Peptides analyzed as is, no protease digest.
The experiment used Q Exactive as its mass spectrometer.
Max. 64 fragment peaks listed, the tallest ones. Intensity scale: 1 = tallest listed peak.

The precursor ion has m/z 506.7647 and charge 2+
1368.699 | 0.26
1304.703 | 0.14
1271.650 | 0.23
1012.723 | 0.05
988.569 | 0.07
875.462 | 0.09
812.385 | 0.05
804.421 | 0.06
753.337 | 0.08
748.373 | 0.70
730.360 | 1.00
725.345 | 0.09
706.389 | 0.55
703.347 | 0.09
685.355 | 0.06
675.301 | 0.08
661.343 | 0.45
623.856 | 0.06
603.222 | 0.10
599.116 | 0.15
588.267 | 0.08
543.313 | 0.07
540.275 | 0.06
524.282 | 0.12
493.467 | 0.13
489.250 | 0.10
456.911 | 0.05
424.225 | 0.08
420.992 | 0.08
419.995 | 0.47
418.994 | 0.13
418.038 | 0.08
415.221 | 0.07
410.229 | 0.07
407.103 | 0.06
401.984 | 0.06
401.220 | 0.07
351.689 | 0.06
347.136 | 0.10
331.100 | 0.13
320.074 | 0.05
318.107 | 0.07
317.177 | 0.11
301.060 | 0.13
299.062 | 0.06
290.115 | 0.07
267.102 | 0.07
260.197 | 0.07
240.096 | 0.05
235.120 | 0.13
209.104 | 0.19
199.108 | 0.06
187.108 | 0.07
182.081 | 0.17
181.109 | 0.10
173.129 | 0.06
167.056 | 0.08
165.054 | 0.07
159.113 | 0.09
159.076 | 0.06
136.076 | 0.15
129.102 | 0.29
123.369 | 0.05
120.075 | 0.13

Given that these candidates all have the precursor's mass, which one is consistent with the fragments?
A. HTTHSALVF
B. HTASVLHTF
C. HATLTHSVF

C, namely HATLTHSVF.

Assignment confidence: 0.99
Peak identities: a2 181.11, b2 209.10, b8-H2O²⁺ 415.22, b8²⁺ 424.23, y4 489.25, b5 524.28, b6 661.34, b7-H2O 730.36, b7 748.37, y7 804.42, y8 875.46